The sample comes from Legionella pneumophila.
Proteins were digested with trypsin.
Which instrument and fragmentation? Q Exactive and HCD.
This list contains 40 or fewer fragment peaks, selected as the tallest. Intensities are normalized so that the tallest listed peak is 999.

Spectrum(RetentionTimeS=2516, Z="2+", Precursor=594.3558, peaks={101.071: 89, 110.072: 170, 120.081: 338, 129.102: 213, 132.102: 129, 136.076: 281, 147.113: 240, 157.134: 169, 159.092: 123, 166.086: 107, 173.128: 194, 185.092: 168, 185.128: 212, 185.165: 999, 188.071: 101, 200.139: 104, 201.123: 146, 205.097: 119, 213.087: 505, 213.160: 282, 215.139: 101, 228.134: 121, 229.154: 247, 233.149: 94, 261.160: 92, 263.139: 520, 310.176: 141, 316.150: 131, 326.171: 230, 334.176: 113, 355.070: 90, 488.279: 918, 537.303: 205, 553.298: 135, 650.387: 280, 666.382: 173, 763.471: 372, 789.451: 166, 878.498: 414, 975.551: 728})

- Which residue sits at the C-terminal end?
  It is lysine (K).

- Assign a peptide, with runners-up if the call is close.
  VLPDIINLYK
Assignment confidence: 0.99

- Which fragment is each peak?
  [(147.113, "y1 +K"), (310.176, "y2 +Y"), (537.303, "y4 +NL"), (650.387, "y5 +I"), (763.471, "y6 +I"), (878.498, "y7 +D"), (975.551, "y8 +P"), (488.279, "y8(2+)"), (213.160, "b2 +VL"), (129.102, "y1-H2O"), (185.165, "a2"), (185.092, "internal PD-CO"), (200.139, "internal IN-CO"), (213.087, "internal PD"), (228.134, "internal IN"), (326.171, "internal LPD"), (553.298, "internal PDIIN"), (666.382, "internal PDIINL"), (136.076, "Y immonium")]

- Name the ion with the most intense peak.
  Peak m/z 185.165 -> a2: the first 2 residues (VL), charge 1+, minus CO.